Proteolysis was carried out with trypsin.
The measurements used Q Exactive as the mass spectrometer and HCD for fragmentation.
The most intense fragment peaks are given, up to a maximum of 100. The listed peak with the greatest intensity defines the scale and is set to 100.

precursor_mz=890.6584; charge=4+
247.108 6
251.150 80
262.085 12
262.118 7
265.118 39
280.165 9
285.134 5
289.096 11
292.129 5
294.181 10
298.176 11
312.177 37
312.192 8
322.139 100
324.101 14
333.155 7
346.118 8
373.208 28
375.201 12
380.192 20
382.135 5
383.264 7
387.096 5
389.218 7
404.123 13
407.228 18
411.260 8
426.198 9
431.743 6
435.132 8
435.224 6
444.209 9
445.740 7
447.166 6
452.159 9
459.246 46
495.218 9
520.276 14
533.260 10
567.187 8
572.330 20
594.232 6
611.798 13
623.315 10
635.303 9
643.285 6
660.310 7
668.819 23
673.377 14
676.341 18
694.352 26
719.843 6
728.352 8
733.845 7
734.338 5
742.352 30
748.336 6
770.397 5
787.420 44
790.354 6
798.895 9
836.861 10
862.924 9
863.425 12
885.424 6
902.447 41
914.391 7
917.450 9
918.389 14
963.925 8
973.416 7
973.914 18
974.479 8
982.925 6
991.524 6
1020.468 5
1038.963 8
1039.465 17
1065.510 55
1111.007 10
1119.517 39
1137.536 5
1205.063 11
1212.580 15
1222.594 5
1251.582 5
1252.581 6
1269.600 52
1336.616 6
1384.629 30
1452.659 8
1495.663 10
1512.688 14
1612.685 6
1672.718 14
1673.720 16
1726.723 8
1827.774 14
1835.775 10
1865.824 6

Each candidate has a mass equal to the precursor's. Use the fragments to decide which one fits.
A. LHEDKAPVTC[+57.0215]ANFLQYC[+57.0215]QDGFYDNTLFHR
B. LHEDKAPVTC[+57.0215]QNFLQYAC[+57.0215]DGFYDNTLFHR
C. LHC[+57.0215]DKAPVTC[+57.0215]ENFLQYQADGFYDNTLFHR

Answer: A

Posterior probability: 99%
Fragment ions:
| m/z | ion |
|---|---|
| 312.177 | y2 |
| 459.246 | y3 |
| 572.330 | y4 |
| 673.377 | y5 |
| 787.420 | y6 |
| 902.447 | y7 |
| 1065.510 | y8 |
| 533.260 | y8++ |
| 1212.580 | y9 |
| 1269.600 | y10 |
| 635.303 | y10++ |
| 1384.629 | y11 |
| 1512.688 | y12 |
| 1672.718 | y13 |
| 836.861 | y13++ |
| 1835.775 | y14 |
| 918.389 | y14++ |
| 1038.963 | y16++ |
| 251.150 | b2 |
| 380.192 | b3 |
| 495.218 | b4 |
| 623.315 | b5 |
| 694.352 | b6 |
| 445.740 | b8++ |
| 991.524 | b9 |
| 1222.594 | b11 |
| 611.798 | b11++ |
| 668.819 | b12++ |
| 742.352 | b13++ |
| 798.895 | b14++ |
| 862.924 | b15++ |
| 770.397 | y6-NH3 |
| 885.424 | y7-NH3 |
| 1251.582 | y10-H2O |
| 1252.581 | y10-NH3 |
| 1495.663 | y12-NH3 |
| 748.336 | y12-NH3++ |
| 973.416 | y15-H2O++ |
| 973.914 | y15-NH3++ |
| 676.341 | b6-H2O |
| 660.310 | b12-NH3++ |
| 733.845 | b13-NH3++ |
| 262.085 | int. TC[+57.0215] |
| 262.118 | int. NF |
| 280.165 | int. PVT-H2O |
| 285.134 | int. FH |
| 289.096 | int. C[+57.0215]Q |
| 292.129 | int. QY |
| 298.176 | int. PVT |
| 324.101 | int. YC[+57.0215] |
| 333.155 | int. ANF |
| 346.118 | int. C[+57.0215]AN |
| 375.201 | int. NFL |
| 382.135 | int. HED |
| 389.218 | int. FLQ |
| 404.123 | int. C[+57.0215]QD |
| 444.209 | int. EDKA |
| 447.166 | int. TC[+57.0215]AN |
| 452.159 | int. QYC[+57.0215] |
| 567.187 | int. YC[+57.0215]QD |
| 643.285 | int. PVTC[+57.0215]AN |
| 863.425 | b15++ isotope |
| 1039.465 | y16++ isotope |
| 1673.720 | y13 isotope |
Likely co-fragmented peptide: TYGLPTVITNC[+57.0215]SNNYGPYHFPEK [z=3] - b2 265.118, b3 322.139, y3 373.208, b4 435.224, y4 520.276, y7 917.450, y8 974.479, y9 1137.536, y12 1452.659, y13 1612.685, y14 1726.723, y15 1827.774